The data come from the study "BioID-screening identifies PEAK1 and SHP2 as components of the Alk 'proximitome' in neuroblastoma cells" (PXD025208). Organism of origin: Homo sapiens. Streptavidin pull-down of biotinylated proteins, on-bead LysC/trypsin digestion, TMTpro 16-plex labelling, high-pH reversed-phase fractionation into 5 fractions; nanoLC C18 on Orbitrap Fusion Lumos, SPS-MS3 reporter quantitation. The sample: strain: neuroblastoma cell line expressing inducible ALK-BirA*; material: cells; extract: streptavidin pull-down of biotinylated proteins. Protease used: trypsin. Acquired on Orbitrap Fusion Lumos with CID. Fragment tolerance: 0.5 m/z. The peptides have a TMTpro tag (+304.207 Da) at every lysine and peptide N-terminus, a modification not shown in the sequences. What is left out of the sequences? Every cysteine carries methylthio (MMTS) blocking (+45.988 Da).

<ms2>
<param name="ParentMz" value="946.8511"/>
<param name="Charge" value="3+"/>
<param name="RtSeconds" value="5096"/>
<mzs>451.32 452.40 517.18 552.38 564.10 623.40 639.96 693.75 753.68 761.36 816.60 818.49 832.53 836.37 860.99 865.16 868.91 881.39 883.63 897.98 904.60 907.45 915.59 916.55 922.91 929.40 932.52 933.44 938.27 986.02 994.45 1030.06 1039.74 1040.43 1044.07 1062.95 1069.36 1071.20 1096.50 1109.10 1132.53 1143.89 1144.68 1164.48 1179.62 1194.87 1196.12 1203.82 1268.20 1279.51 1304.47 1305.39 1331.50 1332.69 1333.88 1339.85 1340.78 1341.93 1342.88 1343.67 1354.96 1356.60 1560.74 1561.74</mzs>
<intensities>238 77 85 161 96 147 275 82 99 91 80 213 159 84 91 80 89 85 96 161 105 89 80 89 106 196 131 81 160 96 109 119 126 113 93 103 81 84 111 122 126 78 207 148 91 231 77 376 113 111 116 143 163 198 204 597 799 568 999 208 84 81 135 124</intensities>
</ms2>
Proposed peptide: ETLIAEIEELDRQNQEATK (confidence 99%)
Formula: C109[13C]14H206N28[15N]4O43
Calculated monoisotopic mass: 2837.5268 Da
Precursor mass error: +1.7 ppm
Explained intensity: 25%
Backbone bonds with an ion: 10 of 18
Species: Homo sapiens
Stretches of unproven order: E1-I4, E6-E8, L10-D11, R12-Q13, N14-Q15
Annotated peaks:
- 451.32: y1
- 452.40: y1 isotope
- 552.38: y2
- 623.40: y3
- 639.96: y8^2+
- 761.36: b4
- 818.49: y11^2+
- 832.53: b5
- 922.91: b13^2+
- 994.45: y6
- 1039.74: y15^2+
- 1044.07: b15^2+
- 1194.87: b18^2+ or y18-NH3^2+
- 1332.69: b9
- 1333.88: b9 isotope
- 1560.74: b11
- 1561.74: b11 isotope